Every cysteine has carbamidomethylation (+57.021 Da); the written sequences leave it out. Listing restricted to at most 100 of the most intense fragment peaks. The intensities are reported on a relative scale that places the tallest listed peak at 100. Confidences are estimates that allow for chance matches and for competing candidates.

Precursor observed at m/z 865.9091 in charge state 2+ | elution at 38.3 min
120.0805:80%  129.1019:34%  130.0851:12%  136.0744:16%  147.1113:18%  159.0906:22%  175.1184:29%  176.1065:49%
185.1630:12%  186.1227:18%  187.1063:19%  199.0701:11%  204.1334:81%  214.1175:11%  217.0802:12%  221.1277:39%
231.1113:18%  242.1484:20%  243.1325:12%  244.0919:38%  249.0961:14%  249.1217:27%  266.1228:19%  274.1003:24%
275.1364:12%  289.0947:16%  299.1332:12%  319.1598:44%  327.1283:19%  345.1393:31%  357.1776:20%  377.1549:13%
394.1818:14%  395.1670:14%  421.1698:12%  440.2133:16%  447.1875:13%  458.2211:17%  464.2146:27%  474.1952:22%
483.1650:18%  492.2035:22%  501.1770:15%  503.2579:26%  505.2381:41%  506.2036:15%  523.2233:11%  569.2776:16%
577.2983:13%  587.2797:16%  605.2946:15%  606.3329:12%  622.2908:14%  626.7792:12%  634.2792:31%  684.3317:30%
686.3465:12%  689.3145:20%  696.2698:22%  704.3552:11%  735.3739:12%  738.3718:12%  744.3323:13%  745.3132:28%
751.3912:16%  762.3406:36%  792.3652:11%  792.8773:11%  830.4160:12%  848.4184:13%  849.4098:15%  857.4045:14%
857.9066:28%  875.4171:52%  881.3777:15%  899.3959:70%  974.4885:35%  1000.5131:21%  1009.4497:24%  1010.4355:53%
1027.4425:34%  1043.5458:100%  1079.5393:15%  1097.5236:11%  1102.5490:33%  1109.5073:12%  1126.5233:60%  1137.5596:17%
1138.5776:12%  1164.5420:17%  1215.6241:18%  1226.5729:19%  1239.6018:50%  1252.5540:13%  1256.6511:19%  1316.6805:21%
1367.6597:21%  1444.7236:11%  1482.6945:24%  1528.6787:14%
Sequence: FTDGALVQHQEWDGK
Match probability: 0.99
Elemental formula: C77H111N21O25; Theoretical neutral mass: 1729.8060 Da; Mass error: -1.4 ppm; Bonds covered: 14 of 14; Precursor neutral mass: 1729.804 Da
Labelled peaks: y1 (147.1113), y2 (204.1334), y3 (319.1598), y4 (505.2381), y5 (634.2792), y6 (762.3406), y7 (899.3959), y8 (1027.4425), y9 (1126.5233), y10 (1239.6018), y12 (1367.6597), y12²⁺ (684.3317), y13 (1482.6945), y14²⁺ (792.3652), b2 (249.1217), b4 (421.1698), b5 (492.2035), b6 (605.2946), b7 (704.3552), b10 (1097.5236), b11 (1226.5729), y1-H2O (129.1019), y1-NH3 (130.0851), y2-H2O (186.1227), y2-NH3 (187.1063), y6-H2O (744.3323), y6-NH3 (745.3132), y7-H2O (881.3777), y8-H2O (1009.4497), y8-NH3 (1010.4355), y9-NH3 (1109.5073), b2-H2O (231.1113), b5-H2O (474.1952), b6-H2O (587.2797), b7-H2O (686.3465), a2 (221.1277), a5 (464.2146), a6 (577.2983), parent-NH3²⁺ (857.4045), internal TD-H2O (199.0701), internal TD (217.0802), internal GAL (242.1484), internal DGA (244.0919), internal QH (266.1228), internal TDG (274.1003), internal TDGA (345.1393), internal DGAL (357.1776), internal HQE-H2O (377.1549), internal QHQ (394.1818), internal HQE (395.1670), internal QHQE (523.2233), imm(F) (120.0805), imm(W) (159.0906), parent-NH3²⁺ isotope (857.9066)

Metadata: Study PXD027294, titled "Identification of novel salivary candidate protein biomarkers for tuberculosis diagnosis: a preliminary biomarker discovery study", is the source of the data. organism=Homo sapiens. Enzyme: trypsin. MS/MS on Q Exactive, fragmentation by HCD.